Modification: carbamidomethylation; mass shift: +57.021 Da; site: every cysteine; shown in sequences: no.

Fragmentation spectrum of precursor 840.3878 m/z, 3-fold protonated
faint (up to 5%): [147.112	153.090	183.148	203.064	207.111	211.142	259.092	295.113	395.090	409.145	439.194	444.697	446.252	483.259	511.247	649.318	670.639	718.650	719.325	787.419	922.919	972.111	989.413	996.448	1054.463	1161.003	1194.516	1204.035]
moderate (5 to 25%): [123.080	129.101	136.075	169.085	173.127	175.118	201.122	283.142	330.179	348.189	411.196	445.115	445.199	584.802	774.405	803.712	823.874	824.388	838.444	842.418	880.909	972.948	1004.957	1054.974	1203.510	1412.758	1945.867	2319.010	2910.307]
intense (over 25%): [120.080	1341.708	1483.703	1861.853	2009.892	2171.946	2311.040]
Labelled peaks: 175.118 y1 | 774.405 y8 | 584.802 y12^2 | 649.318 y13^2 | 1483.703 y15 | 880.909 y17^2 | 1861.853 y18 | 1004.957 y19^2 | 2171.946 y20 | 2319.010 y21 | 201.122 b2 | 348.189 b3 | 511.247 b4 | 922.919 y18-NH3^2 | 972.948 y19-CH4SO^2 | 1194.516 y22-H2O^2 | 330.179 b3-H2O | 173.127 a2 | 483.259 a4 | 259.092 int EE | 120.080 imm F | 136.075 imm Y
Best hit: ISFYM[Oxidation]TNYGEEGTHVGSAAALER, probability 90%
PTMs: oxidation on M5
Mass error: -0.7 ppm
Share of listed intensity explained: 53%
Source protein: 2-oxoisovalerate dehydrogenase subunit alpha, mitochondrial (Bckdha, P50136)
Residues: 125-147
Taxon: Mus musculus
Residues the ladder does not order: I1-S2, N7-Y8, G9-E10, G12-V15, G16-E22

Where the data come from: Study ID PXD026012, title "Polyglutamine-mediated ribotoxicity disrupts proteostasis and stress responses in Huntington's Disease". Species in the dataset: Homo sapiens and Mus musculus. Recorded for this sample: method: HCD, Orbitrap MS/MS peak list (MaxQuant). Digestion protease: trypsin. The software merged each recognised isotope cluster into one peak at charge 1.